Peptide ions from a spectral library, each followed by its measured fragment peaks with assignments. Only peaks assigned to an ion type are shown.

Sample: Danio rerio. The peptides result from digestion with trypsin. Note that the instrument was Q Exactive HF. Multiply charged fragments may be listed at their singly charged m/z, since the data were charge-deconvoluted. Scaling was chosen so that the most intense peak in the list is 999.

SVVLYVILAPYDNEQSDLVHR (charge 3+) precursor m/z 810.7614
175.120	72	y1
185.165	36	internal VL-28
187.108	132	b2
199.180	29	internal IL-28
213.160	65	internal VL
227.176	38	internal IL
235.144	21	internal YV-28
263.139	30	internal YV
277.155	42	internal LY
286.176	212	b3
312.179	75	y2
326.245	38	internal VIL
376.151	49	internal PYD
376.224	108	internal VLY
381.251	60	b4-18
399.264	58	b4
411.247	36	y3
489.307	37	internal LYVI
524.333	49	y4
544.313	79	b5-18
562.326	44	b5
643.380	31	b6-18
661.391	23	b6
726.391	62	y6
854.450	71	y7
983.491	29	y8
1016.515	33	y17^2+
1097.534	105	y9
1212.565	108	y10
1375.612	23	y11
1376.625	24	y11 13C
1455.657	77	y12-17
1472.679	999	y12
1543.718	294	y13
1656.791	48	y14
1769.883	52	y15
Conf.: 0.99

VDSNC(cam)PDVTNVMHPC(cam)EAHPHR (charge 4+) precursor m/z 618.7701
175.119	133	y1
185.092	70	internal PD-28
187.108	158	a2
201.123	61	internal VT
202.083	80	internal SN
213.088	172	internal PD
215.103	169	b2
216.098	73	internal TN
275.081	39	internal NC(cam)
362.112	46	internal SNC(cam)
409.231	244	y3
416.177	66	b4
529.242	57	y13^3+
546.293	55	y4
686.307	65	y17^3+
742.836	72	y12^2+
1003.453	865	y8
1140.509	245	y9
1271.546	210	y10
1585.710	561	y13
1684.777	296	y14
1781.787	60	y15-18
1799.809	293	y15
1896.859	999	y16
Conf.: 0.99

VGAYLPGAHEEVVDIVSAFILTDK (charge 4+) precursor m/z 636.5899
199.181	101	internal IL-28
201.125	216	internal EV-28
227.175	84	internal IL
228.135	91	b3
229.118	147	internal EV
233.165	163	internal FI-28
261.160	90	internal FI
292.130	70	internal GAY
306.146	81	internal SAF
332.195	39	internal AFI
363.191	272	y3
391.194	60	b4
405.214	130	internal GAYL
419.228	58	internal SAFI
476.277	375	y4
504.282	192	b5
589.362	70	y5
612.310	58	b12^2+
621.268	47	internal PGAHEE
736.428	450	y6
807.451	223	y7
894.496	999	y8
993.551	85	y9
1437.703	685	b14
Conf.: 0.99